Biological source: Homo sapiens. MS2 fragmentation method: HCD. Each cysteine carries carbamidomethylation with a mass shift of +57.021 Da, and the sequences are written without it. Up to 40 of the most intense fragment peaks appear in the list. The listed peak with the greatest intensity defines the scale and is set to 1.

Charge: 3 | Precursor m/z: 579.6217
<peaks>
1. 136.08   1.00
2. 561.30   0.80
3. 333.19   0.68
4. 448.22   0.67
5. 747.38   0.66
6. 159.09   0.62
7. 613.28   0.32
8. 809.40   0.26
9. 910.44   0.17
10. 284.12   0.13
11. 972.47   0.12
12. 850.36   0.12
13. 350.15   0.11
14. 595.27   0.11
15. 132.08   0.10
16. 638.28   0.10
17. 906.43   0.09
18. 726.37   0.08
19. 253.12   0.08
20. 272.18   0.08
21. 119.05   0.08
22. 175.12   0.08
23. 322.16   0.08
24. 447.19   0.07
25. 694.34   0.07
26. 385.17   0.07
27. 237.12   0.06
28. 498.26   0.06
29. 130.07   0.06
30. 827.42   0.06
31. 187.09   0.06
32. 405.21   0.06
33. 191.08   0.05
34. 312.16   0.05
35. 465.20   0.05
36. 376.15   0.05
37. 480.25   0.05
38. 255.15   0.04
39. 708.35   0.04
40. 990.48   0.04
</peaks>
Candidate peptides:
1. PADTLDLTYWIDGTR (99%)
Monoisotopic mass: 1735.8417 Da
Error: +0.9 ppm
Explained intensity: 83%
Species: Homo sapiens
Stretches of unproven order: P1-D3, G13-T14
Explained peaks: 136.08 (imm(Y)); 561.30 (y5); 333.19 (y3); 448.22 (y4); 747.38 (y6); 159.09 (imm(W)); 613.28 (b6); 809.40 (b8-H2O); 910.44 (y7); 284.12 (b3); 972.47 (b9-H2O); 350.15 (int YW); 595.27 (b6-H2O); 726.37 (b7); 175.12 (y1); 322.16 (int YW-CO); 385.17 (b4); 498.26 (b5); 827.42 (b8); 480.25 (b5-H2O); 708.35 (b7-H2O); 990.48 (b9)